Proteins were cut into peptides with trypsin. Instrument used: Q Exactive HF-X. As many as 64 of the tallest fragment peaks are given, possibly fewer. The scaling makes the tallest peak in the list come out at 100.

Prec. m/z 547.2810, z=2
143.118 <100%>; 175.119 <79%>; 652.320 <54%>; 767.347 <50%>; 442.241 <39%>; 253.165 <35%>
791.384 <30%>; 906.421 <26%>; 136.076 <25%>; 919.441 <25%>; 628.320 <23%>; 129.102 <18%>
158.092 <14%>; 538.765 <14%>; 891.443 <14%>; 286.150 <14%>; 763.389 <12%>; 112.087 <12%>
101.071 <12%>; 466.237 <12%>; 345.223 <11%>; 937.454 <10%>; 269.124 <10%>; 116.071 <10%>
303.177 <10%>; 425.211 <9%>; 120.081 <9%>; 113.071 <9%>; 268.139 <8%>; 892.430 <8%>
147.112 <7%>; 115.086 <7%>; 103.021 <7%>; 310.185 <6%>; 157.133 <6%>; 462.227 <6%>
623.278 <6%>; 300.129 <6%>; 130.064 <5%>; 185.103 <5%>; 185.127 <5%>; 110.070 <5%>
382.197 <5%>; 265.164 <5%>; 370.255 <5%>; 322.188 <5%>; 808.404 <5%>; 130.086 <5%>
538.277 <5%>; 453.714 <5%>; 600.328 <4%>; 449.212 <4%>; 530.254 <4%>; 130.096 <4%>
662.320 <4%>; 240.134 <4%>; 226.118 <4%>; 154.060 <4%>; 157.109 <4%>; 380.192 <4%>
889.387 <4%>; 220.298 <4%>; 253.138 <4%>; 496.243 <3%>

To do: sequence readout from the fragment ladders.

The precursor at m/z 547.2810 with charge 2+ has a neutral mass of 1092.547 Da.

The y ladder begins at 19.018 (water plus a proton) and is read from the C-terminus:
y1 175.119: +156.101 = R
y2 303.177: +128.058 = Q
y3 466.237: +163.060 = Y
y4 652.320: +186.083 = W
y5 767.347: +115.027 = D
Final y -> MH+: 326.21 = an unread stretch

With a proton (1.007) as the starting point, the b ladder from the N-terminus reads:
b 442.241: +441.234 = an unread stretch
b 628.320: +186.079 = W
b 791.384: +163.064 = Y
b 919.441: +128.057 = Q
(MH+ - H2O) less the final b ion: 156.10 = R

That gives [326.21 Da]DWYQR; these steps do not settle the rest.

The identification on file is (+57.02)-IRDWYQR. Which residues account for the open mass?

326.21 Da is (+57.02)-IR, whose residues add up to 326.207.
Peptide mass: 1092.546 Da (calculated).

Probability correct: 90%
Peak annotations: 101.071 imm. Q, 112.087 imm. R-NH3, 136.076 imm. Y, 143.118 a1, 157.109 y1-H2O, 158.092 y1-NH3, 175.119 y1, 286.150 y2-NH3, 303.177 y2, 310.185 b2-NH3, 425.211 b3-NH3, 442.241 b3, 449.212 y3-NH3, 453.714 y6-NH3^2, 462.227 y6^2, 466.237 y3, 538.277 precursor-H2O^2, 538.765 precursor-NH3^2, 600.328 a4, 628.320 b4, 652.320 y4, 763.389 a5, 767.347 y5, 791.384 b5, 891.443 a6, 906.421 y6-NH3, 919.441 b6